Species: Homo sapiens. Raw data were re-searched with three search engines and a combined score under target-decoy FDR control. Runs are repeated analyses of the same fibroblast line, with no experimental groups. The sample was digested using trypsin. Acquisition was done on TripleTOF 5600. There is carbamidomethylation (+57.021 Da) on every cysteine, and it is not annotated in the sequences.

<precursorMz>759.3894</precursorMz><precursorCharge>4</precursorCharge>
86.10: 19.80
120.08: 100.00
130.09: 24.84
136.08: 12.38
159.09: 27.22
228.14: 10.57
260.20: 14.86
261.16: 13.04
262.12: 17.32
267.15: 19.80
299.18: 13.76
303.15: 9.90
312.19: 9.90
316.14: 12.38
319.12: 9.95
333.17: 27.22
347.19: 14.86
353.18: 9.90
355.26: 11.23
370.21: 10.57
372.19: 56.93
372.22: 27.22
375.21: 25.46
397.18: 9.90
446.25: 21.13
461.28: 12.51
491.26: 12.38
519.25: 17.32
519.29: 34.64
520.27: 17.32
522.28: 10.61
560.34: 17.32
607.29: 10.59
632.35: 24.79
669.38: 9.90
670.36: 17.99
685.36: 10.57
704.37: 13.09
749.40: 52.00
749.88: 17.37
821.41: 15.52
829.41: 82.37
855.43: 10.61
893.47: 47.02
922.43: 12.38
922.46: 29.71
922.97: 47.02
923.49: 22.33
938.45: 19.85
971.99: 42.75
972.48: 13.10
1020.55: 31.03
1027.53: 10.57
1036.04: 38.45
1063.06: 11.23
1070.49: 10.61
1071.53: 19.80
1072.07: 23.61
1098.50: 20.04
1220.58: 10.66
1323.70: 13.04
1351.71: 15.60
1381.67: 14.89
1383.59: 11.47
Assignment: (pyro)-QLFFLNFAQVWCGTYRPEYAVNSIK
Assignment confidence: 0.99
Other possibilities: -
Mods: cyclisation to pyroglutamate on the N-terminus | Monoisotopic mass: 3033.4847 Da | Error: +14.4 ppm | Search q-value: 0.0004 | From protein: Neprilysin (MME, P08473) | Organism: Homo sapiens | Order not shown by the fragments: Q1-F3, N6-F7, G13-T14, Y15-R16, E18-A20, N22-S23, I24-K25
Peak annotations: 86.10 is immonium L/I, 120.08 is immonium F, 130.09 is y1-17, 136.08 is immonium Y, 159.09 is immonium W, 228.14 is LN internal, 260.20 is y2, 261.16 is LF internal, 262.12 is NF internal, 372.19 is b3, 461.28 is y4, 519.25 is b4, 560.34 is y5, 632.35 is b5, 670.36 is y11^2, 749.40 is y13^2, 829.41 is y14^2, 893.47 is b7, 922.43 is y15^2, 923.49 is y8, 971.99 is y16^2, 1020.55 is y9, 1036.04 is y17^2, 1071.53 is y18^2